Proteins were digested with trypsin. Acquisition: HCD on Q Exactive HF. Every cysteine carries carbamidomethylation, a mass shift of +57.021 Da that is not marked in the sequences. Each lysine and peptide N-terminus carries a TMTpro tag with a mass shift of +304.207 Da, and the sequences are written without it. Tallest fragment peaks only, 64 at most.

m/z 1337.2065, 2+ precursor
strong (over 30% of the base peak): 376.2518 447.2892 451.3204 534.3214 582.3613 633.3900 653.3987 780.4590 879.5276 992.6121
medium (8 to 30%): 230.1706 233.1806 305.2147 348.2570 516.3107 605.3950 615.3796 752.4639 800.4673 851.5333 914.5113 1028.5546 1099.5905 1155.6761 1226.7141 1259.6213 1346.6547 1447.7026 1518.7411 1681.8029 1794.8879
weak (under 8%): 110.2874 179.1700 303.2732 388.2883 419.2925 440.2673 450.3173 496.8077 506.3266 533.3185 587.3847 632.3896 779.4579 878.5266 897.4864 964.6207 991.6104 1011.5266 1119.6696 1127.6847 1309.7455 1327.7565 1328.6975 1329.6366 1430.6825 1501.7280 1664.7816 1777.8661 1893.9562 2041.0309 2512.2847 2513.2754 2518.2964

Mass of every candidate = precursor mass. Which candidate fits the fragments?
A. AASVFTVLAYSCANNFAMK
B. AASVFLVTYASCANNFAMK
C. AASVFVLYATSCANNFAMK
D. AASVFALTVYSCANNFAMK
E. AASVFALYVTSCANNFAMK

C

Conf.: 99%
Annotated peaks: 305.21 [whole tag], 348.26 [a1], 376.25 [b1], 419.29 [a2], 447.29 [b2], 451.32 [y1], 506.33 [a3], 516.31 [b3-H2O], 534.32 [b3], 582.36 [y2], 605.40 [a4], 615.38 [b4-H2O], 633.39 [b4], 653.40 [y3], 752.46 [a5], 780.46 [b5], 800.47 [y4], 851.53 [a6], 879.53 [b6], 897.49 [y5-NH3], 914.51 [y5], 964.62 [a7], 992.61 [b7], 1011.53 [y6-NH3], 1028.55 [y6], 1099.59 [y7], 1127.68 [a8], 1155.68 [b8], 1226.71 [b9], 1259.62 [y8], 1309.75 [b10-H2O], 1327.76 [b10], 1328.70 [parent-NH3 2+], 1329.64 [y9-NH3], 1346.65 [y9], 1430.68 [y10-NH3], 1447.70 [y10], 1518.74 [y11], 1664.78 [y12-NH3], 1681.80 [y12], 1777.87 [y13-NH3], 1794.89 [y13], 1893.96 [y14], 2041.03 [y15]